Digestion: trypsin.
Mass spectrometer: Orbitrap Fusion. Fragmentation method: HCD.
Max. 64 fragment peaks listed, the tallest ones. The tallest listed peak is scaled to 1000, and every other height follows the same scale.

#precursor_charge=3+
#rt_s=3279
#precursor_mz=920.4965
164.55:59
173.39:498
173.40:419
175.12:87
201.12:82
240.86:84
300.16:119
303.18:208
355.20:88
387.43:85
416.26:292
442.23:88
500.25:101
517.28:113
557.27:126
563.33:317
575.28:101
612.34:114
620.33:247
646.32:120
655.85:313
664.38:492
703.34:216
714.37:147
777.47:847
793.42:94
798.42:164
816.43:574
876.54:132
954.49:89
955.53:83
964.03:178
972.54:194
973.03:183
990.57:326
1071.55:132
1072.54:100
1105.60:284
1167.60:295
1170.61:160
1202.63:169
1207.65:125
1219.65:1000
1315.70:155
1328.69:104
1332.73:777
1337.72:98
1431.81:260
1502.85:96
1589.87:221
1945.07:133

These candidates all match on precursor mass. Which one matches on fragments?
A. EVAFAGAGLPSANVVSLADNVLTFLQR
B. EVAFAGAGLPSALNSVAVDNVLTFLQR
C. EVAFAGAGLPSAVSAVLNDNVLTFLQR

Pick C, EVAFAGAGLPSAVSAVLNDNVLTFLQR. Ion types: b and y; matched: 17 for A, 17 for B and 24 for C.

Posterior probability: 0.99
Fragment assignments: y1 = 175.12; y2 = 303.18; y3 = 416.26; y4 = 563.33; y5 = 664.38; y6 = 777.47; y7 = 876.54; y8 = 990.57; y9 = 1105.60; y10 = 1219.65; y11 = 1332.73; y12 = 1431.81; y13 = 1502.85; y14 = 1589.87; y18(2+) = 972.54; y26(2+) = 1315.70; b3 = 300.16; b6 = 575.28; b7 = 646.32; b8 = 703.34; b9 = 816.43; b12 = 1071.55; b13 = 1170.61; b15 = 1328.69; y10-NH3 = 1202.63; y18-NH3(2+) = 964.03; b5-H2O = 500.25; b6-H2O = 557.27; b9-H2O = 798.42; a2 = 201.12; internal-GLPS = 355.20